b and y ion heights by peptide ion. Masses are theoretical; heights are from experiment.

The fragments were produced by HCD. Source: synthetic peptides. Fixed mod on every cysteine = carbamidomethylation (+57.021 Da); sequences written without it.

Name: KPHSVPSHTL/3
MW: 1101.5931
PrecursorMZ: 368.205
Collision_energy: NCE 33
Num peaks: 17
132.102 17 y1
182.111 11 b3(2+)
225.627 16 b4(2+)
226.155 46 b2
233.150 37 y2
275.161 5 b5(2+)
277.650 26 y5(2+)
363.214 44 b3
370.208 58 y3
439.230 62 y8(2+)
450.246 61 b4
457.241 38 y4
549.314 11 b5
554.293 100 y5
653.362 4 y6
733.399 4 b7
740.394 5 y7

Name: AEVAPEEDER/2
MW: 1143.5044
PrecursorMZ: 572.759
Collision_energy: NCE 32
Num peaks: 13
175.119 11 y1
201.087 63 b2
300.155 44 b3
304.162 21 y2
371.193 6 b4
387.667 42 y6(2+)
419.188 3 y3
423.185 8 y7(2+)
548.231 6 y4
677.274 4 y5
774.326 100 y6
845.364 39 y7
944.432 22 y8

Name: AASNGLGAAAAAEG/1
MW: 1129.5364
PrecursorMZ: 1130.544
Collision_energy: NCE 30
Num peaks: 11
143.081 10 b2
401.178 22 b5
418.193 17 y5
489.230 17 y6
514.262 49 b6
571.283 36 b7
642.321 70 b8
713.358 94 b9
784.395 100 b10
855.432 54 b11
926.469 19 b12

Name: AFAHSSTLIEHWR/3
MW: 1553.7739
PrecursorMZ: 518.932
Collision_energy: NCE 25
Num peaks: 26
175.119 11 y1
219.113 27 b2
249.632 15 y3(2+)
290.150 4 b3
314.154 4 y4(2+)
351.664 3 b7(2+)
361.198 26 y2
370.696 25 y5(2+)
408.206 3 b8(2+)
427.209 5 b4
477.761 4 y7(2+)
498.257 43 y3
521.277 5 y8(2+)
564.793 54 y9(2+)
597.799 17 b11(2+)
627.300 80 y4
633.323 64 y10(2+)
668.841 100 y11(2+)
702.321 22 b7
740.384 37 y5
742.376 6 y12(2+)
815.405 43 b8
928.489 8 b9
954.516 4 y7
1057.531 5 b10
1128.580 5 y9